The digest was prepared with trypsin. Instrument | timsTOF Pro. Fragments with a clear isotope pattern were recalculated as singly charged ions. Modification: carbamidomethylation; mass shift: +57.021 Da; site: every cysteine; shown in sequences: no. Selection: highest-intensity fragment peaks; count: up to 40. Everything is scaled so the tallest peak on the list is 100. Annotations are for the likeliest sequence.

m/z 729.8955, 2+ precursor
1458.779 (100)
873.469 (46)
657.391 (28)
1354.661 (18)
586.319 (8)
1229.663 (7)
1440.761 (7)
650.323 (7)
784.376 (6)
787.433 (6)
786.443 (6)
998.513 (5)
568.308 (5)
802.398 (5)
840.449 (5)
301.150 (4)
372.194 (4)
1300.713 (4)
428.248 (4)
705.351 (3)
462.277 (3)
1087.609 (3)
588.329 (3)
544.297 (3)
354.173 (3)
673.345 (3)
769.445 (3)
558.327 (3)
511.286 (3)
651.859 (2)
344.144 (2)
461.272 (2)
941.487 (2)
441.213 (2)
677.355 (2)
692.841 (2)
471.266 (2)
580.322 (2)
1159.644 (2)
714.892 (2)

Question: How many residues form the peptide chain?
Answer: Residue count: 14.

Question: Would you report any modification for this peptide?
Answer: Yes. On the peptide: hydroxyisobutyrylation on K6.

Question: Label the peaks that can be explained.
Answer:
* 461.272 = y4
* 657.391 = y6
* 786.443 = y7
* 873.469 = y8
* 1087.609 = y9
* 544.297 = y9 2+
* 1229.663 = y11
* 1300.713 = y12
* 301.150 = b4
* 372.194 = b5
* 586.319 = b6
* 673.345 = b7
* 802.398 = b8
* 998.513 = b10
* 354.173 = b5-H2O
* 568.308 = b6-H2O
* 784.376 = b8-H2O
* 441.213 = b9-H2O 2+
* 558.327 = a6
* 1458.779 = p
* 428.248 = internal AAAK[hydroxyisobutyryl]
* 511.286 = internal PVSVQ

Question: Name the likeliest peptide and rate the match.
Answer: ASAAAK[hydroxyisobutyryl]SEPVSVQK (confidence 0.90)

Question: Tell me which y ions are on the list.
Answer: y4, y6, y7, y8, y9, y11 and y12.

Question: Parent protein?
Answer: PDZ and LIM domain protein 5 (Pdlim5, Q8CI51), residues 84 to 97.

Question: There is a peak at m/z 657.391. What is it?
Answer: The peak at m/z 657.391 is assigned to y6, which represents the last 6 residues (PVSVQK), charge 1+.

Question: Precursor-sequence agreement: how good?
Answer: The calculated value is m/z 729.8936, and the resulting error is +2.7 ppm.